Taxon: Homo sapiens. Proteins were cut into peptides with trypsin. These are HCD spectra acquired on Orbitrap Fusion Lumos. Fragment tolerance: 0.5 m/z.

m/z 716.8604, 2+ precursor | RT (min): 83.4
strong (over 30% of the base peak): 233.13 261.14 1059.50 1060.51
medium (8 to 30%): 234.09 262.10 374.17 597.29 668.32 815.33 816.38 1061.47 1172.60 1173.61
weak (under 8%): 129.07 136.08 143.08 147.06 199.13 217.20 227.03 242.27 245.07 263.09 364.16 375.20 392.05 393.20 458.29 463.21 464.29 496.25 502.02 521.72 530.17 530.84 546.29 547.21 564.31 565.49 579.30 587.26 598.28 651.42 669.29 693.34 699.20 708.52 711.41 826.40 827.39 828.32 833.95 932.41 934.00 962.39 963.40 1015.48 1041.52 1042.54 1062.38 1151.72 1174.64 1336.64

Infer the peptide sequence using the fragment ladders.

Precursor m/z = 716.8604, charge = 2+, neutral mass = 1431.706 Da.

y series, read from the C-terminus, beginning at water plus a proton (19.018):
y1 147.06: +128.04 = K/Q
y2 234.09: +87.03 = S
y4 496.25: +262.16 = a gap that could be D + F, or D + M(+15.99), or M + M, or V + Y
y5 597.29: +101.04 = T
y6 668.32: +71.03 = A
y7 815.33: +147.01 = F
y8 962.39: +147.06 = F
y9 1059.50: +97.11 = P
y10 1172.60: +113.10 = L/I
Step from the last y ion to MH+: 260.11 = a gap that could be E + M, or F + L/I, or L/I + M(+15.99), or P + Y

From a start of one proton (1.007), the b ions read from the N-terminal end:
b2 261.14: +260.13 = a gap that could be E + M, or F + L/I, or L/I + M(+15.99), or P + Y
b3 374.17: +113.03 = L/I

What the steps support is <gap 260.13>LPFFAT<gap 262.16>S(K/Q); they leave the rest open. Read L as L or I.

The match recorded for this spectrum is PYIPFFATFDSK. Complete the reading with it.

PY weighs 260.116, for the gap of 260.13.
FD weighs 262.095, for the gap of 262.16.
The whole peptide comes to 1431.707 Da, against 1431.706 measured.

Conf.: confident, 99%
Annotation:
* 261.14 = b2
* 1059.50 = y9
* 233.13 = a2
* 234.09 = y2
* 374.17 = b3
* 597.29 = y5
* 815.33 = y7
* 1172.60 = y10
* 668.32 = y6
* 496.25 = y4
* 217.20 = y2-17
* 136.08 = imm(Y)
* 962.39 = y8
* 1042.54 = y9-17
* 375.20 = b3 isotope
* 598.28 = y5 isotope
* 1041.52 = y9-18
* 669.29 = y6 isotope
* 147.06 = y1
* 963.40 = y8 isotope
* 129.07 = y1-18
* 579.30 = y5-18